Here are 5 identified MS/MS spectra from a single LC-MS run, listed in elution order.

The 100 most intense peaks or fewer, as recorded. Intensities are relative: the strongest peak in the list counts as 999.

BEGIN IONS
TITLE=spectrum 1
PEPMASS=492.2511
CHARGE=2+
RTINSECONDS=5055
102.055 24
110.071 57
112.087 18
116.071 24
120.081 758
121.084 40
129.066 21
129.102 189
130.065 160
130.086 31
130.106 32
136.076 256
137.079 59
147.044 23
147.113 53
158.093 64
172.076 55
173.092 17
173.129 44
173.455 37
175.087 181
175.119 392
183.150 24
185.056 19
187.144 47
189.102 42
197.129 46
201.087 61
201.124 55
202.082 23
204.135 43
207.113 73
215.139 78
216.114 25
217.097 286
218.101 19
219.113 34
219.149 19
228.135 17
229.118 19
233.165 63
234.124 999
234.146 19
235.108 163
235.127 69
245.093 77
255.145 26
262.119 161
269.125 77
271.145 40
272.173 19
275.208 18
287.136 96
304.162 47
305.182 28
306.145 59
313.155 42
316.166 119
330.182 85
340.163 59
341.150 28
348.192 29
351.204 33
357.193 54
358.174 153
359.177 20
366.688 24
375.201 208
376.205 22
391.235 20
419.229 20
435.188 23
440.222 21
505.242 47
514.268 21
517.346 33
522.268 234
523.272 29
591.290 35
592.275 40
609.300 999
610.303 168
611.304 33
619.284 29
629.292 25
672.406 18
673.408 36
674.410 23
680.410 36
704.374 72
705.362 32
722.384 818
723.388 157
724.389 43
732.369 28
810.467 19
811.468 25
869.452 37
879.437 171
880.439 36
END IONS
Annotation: 609.300: b5; 234.124: a2; 722.384: y6; 120.081: Imm-F; 175.119: y1; 217.097: internal SF-H2O; 522.268: y4; 375.201: b3; 610.303: b5 13C; 235.108: internal SF; 262.119: b2; 723.388: y6 13C; 358.174: b3-NH3; 287.136: y2-NH3; 330.182: internal FLS-H2O; 245.093: b2-NH3; 207.113: internal SF-CO; 704.374: y6-H2O; 235.127: a2 13C; 158.093: y1-NH3; 201.087: internal AE; 306.145: internal SFA; 201.124: internal LS; 357.193: b3-H2O; 304.162: y2; 505.242: y4-NH3; 173.129: internal LS-CO; 724.389: y6 13C2; 121.084: Imm-F 13C; 592.275: b5-NH3; 869.452: y7; 591.290: b5-H2O; 219.113: internal FA; 611.304: b5 13C2; 705.362: y6-NH3; 523.272: y4 13C; 348.192: internal FLS; 102.055: Imm-E; 435.188: internal SFAE; 376.205: b3 13C; 359.177: b3-NH3 13C; 419.229: internal LSFA; 218.101: internal SF-H2O 13C; 112.087: Imm-R-NH3; 173.092: internal AE-CO
Putative IDs:
- NFLSFAER (99%)

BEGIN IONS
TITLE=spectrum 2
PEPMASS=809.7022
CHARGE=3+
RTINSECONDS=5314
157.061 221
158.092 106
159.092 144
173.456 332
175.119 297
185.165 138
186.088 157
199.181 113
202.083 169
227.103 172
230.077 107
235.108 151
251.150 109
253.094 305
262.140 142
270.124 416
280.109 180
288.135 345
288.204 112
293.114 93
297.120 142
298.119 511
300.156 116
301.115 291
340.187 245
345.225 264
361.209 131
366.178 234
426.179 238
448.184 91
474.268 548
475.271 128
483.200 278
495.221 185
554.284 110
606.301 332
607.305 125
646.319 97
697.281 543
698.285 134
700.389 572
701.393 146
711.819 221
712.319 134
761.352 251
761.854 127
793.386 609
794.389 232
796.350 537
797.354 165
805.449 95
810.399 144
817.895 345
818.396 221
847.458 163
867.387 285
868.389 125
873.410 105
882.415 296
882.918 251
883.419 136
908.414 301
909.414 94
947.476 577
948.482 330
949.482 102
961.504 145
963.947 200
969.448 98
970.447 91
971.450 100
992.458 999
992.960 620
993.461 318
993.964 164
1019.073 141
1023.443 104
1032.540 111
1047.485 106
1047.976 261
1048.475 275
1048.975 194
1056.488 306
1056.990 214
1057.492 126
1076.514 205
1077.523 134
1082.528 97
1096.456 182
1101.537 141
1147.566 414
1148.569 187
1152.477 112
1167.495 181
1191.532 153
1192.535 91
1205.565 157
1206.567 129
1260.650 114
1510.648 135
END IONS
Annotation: 992.458: y17++; 992.960: y17++ 13C; 793.386: y7; 474.268: y4; 298.119: b2-H2O; 288.135: a2; 817.895: y14++; 993.461: y17++ 13C2; 1056.488: y18++; 908.414: y8; 175.119: y1; 882.415: y15++; 483.200: b4-H2O; 1048.475: y18-NH3++ 13C; 345.225: y3; 1047.976: y18-NH3++; 882.918: y15++ 13C; 761.352: y13++; 426.179: b3-H2O; 794.389: y7 13C; 711.819: y12++; 818.396: y14++ 13C; 1056.990: y18++ 13C; 963.947: y16++; 1048.975: y18-NH3++ 13C2; 993.964: y17++ 13C3; 159.092: Imm-W; 883.419: y15++ 13C2; 712.319: y12++ 13C; 475.271: y4 13C; 761.854: y13++ 13C; 1057.492: y18++ 13C2; 300.156: internal EGL; 1152.477: y10; 288.204: y2; 158.092: y1-NH3; 1047.485: y18-H2O++; 873.410: y15-H2O++; 1023.443: y9; 646.319: y6; 909.414: y8 13C
Putative IDs:
- EWQGYELVNREDDFGDEGLR (99%)
Likely co-fragmented peptide: DFAGHGVGLDLHEEPMIPNYGR (3+, m/z 808.72): 606.301: y5; 947.476: y8; 969.448: b10; 1082.528: b11; 1205.565: y10

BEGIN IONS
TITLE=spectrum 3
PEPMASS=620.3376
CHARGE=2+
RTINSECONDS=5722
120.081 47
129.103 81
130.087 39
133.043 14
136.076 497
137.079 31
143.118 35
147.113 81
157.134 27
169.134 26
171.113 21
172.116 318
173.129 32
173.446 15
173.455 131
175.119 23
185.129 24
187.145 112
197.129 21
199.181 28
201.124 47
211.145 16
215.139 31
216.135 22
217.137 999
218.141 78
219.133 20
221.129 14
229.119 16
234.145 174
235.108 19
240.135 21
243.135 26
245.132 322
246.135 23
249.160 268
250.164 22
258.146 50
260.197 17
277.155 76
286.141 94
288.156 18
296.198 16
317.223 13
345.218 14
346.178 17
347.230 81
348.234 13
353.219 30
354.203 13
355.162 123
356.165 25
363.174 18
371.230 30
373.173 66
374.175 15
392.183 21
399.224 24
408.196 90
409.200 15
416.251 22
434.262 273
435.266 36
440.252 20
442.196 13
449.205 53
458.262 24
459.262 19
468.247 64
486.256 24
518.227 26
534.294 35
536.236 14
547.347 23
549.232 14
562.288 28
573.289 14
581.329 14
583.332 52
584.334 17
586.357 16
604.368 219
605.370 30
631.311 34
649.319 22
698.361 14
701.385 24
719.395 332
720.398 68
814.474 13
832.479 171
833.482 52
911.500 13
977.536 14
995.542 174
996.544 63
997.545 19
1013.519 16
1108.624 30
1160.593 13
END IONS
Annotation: 217.137: a2; 136.076: Imm-Y; 719.395: y7; 245.132: b2; 434.262: y4; 249.160: internal LY-CO; 604.368: y6; 995.542: y9; 234.145: y2; 832.479: y8; 286.141: internal IDG; 408.196: b3; 347.230: y3; 129.103: y1-H2O; 147.113: y1; 218.141: a2 13C; 277.155: internal LY; 720.398: y7 13C; 373.173: internal DGIS; 996.544: y9 13C; 449.205: internal YIDG; 833.482: y8 13C; 258.146: internal GIS; 201.124: internal IS; 130.087: y1-NH3; 435.266: y4 13C; 143.118: internal GI-CO; 173.129: internal IS-CO; 137.079: Imm-Y 13C; 1108.624: y10; 605.370: y6 13C; 371.230: internal GISL; 701.385: y7-H2O; 399.224: internal IDGI; 246.135: b2 13C; 547.347: y5; 216.135: y2-H2O; 250.164: internal LY-CO 13C; 416.251: y4-H2O; 171.113: internal GI; 240.135: internal GIS-H2O; 392.183: internal YID; 997.545: y9 13C2; 288.156: internal SLS; 229.119: internal ID; 586.357: y6-H2O; 409.200: b3 13C; 374.175: internal DGIS 13C; 977.536: y9-H2O; 814.474: y8-H2O; 348.234: y3 13C
Putative IDs:
- MLYIDGISLSK (99%)

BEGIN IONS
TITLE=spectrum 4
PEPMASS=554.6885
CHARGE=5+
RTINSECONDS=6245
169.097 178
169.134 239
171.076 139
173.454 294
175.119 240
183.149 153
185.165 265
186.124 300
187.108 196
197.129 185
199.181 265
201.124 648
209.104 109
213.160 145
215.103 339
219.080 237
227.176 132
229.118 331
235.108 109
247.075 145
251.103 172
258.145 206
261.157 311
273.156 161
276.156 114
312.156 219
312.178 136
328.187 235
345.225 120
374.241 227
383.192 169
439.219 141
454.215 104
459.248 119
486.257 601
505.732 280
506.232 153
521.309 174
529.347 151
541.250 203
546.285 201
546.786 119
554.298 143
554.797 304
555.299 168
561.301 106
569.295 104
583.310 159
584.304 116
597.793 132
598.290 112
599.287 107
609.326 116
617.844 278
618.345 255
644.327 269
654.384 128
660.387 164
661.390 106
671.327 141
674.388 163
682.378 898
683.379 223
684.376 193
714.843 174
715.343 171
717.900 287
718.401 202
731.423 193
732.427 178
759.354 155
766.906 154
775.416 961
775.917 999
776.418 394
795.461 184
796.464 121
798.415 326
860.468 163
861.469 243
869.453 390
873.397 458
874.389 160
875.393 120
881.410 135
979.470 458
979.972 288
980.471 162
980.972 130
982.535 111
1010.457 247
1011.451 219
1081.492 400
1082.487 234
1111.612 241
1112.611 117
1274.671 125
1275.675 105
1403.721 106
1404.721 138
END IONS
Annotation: 873.397: y7; 979.470: y17++; 1081.492: y9; 215.103: b2; 979.972: y17++ 13C; 505.732: y8++; 644.327: y5; 1010.457: y8; 175.119: y1; 328.187: b3; 1082.487: y9 13C; 312.156: internal PVD; 541.250: y9++; 187.108: a2; 795.461: b8-NH3; 714.843: y12++; 715.343: y12++ 13C; 383.192: internal PVDA; 980.471: y17++ 13C2; 273.156: internal SGK; 759.354: y6; 506.232: y8++ 13C; 671.327: y11++; 312.178: y2; 881.410: y15++; 597.793: y10++; 980.972: y17++ 13C3; 796.464: b8-NH3 13C; 459.248: y3; 598.290: y10++ 13C
Putative IDs:
- VDILVSGKPVDAFSFIAHNDNAFHR (99%)
Likely co-fragmented peptide: KEDIPVLANYFLNK (3+, m/z 555.31): 258.145: b2; 261.157: y2; 374.241: y3; 486.257: b4; 521.309: y4; 583.310: b5; 682.378: b6; 684.376: y5; 798.415: y6; 869.453: y7; 982.535: y8

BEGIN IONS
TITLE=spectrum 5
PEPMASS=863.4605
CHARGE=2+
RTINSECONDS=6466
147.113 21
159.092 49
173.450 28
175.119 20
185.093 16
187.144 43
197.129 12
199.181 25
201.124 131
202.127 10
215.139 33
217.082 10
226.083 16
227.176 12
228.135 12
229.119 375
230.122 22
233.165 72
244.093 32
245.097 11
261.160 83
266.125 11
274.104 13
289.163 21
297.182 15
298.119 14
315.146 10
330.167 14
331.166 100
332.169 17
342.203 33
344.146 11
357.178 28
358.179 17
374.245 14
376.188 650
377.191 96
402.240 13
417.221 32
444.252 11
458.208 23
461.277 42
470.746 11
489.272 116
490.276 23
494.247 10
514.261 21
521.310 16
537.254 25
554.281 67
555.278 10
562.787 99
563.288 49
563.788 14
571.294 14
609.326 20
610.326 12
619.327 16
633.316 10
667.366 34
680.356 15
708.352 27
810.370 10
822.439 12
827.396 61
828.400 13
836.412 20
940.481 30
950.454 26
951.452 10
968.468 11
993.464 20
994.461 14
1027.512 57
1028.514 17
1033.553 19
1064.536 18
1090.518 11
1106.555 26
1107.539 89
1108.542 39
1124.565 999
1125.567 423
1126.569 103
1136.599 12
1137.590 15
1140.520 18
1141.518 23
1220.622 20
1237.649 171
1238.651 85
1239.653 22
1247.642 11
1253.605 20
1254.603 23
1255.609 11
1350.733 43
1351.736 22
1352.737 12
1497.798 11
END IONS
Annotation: 1124.565: y9; 376.188: b3; 1125.567: y9 13C; 229.119: b2; 1237.649: y10; 201.124: a2; 489.272: b4; 1126.569: y9 13C2; 562.787: y9++; 377.191: b3 13C; 1107.539: y9-NH3; 1238.651: y10 13C; 261.160: internal LF; 233.165: internal LF-CO; 554.281: y4; 827.396: y6; 1027.512: y8; 563.288: y9++ 13C; 1350.733: y11; 461.277: a4; 1108.542: y9-NH3 13C; 667.366: y5; 417.221: y3; 940.481: y7; 708.352: internal PSLC[Carbamidomethyl]IH; 1106.555: y9-H2O; 537.254: y4-NH3; 199.181: internal II-CO; 490.276: b4 13C; 458.208: internal PSLC[Carbamidomethyl]; 1239.653: y10 13C2; 230.122: b2 13C; 1351.736: y11 13C; 289.163: y2; 514.261: y8++; 175.119: y1; 1220.622: y10-NH3; 1028.514: y8 13C; 619.327: y10++; 185.093: internal PS; 571.294: internal PSLC[Carbamidomethyl]I; 563.788: y9++ 13C2; 374.245: internal LFI; 828.400: y6 13C; 1352.737: y11 13C2; 227.176: internal II; 1497.798: y12; 470.746: y7++; 266.125: internal HQ; 202.127: a2 13C; 810.370: y6-NH3
Putative IDs:
- DLFIIPSLC[Carbamidomethyl]IHQNR (99%)

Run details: The sample was taken from Fusobacterium nucleatum subsp. nucleatum ATCC 23726. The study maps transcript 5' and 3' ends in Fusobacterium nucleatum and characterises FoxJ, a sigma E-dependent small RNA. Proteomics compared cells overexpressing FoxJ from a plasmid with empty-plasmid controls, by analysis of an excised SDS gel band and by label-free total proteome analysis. Conditions of this sample: strain: ATCC 23726; material: cells; genome: NZ_CP028109.1. The digesting enzyme was trypsin. MS2 spectra: HCD, acquired on Orbitrap Fusion.